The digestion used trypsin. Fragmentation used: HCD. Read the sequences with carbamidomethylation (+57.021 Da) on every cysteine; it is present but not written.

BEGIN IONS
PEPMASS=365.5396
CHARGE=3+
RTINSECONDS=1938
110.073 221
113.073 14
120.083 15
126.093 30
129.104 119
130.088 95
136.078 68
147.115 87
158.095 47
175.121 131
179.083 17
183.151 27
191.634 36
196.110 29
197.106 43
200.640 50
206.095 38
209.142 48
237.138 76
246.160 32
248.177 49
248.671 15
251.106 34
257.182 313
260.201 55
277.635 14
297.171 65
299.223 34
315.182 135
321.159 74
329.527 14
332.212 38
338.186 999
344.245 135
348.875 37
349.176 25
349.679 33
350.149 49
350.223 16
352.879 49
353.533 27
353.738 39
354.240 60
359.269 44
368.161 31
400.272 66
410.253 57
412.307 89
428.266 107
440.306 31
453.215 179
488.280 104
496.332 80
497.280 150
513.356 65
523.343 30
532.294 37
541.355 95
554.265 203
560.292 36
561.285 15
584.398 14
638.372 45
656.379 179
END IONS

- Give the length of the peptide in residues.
  Its length is 9 residues.

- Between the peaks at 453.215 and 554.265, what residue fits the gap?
  Spacing 101.050 -> threonine (T), residue mass 101.048.

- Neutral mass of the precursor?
  Neutral mass: 1093.597 Da; formula: (m/z − 1.00728) × 3.

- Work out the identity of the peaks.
  Imm-Y = 136.08; b(3)++ = 158.10; y(1)+ = 175.12; y(4)++ = 277.64; b(3)-H2O+ = 297.17; b(3)+ = 315.18; y(2)-NH3+ = 321.16; y(2)+ = 338.19; a(4)+ = 400.27; b(4)-H2O+ = 410.25; b(4)+ = 428.27; internal GRLL = 440.31; y(3)+ = 453.22; y(8)-H2O++ = 488.28; y(8)++ = 497.28; a(5)+ = 513.36; b(5)-H2O+ = 523.34; b(5)+ = 541.36; y(4)+ = 554.27

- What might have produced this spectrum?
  {"TGRLLTDYR": "99%"}

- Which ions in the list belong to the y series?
  y1, y2, y3, y4 and y8.

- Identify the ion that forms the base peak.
  At m/z 338.186: y(2)+, corresponding to the last 2 residues (YR), charge 1+.

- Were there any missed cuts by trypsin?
  Yes, 1; the enzyme did not cut after R3.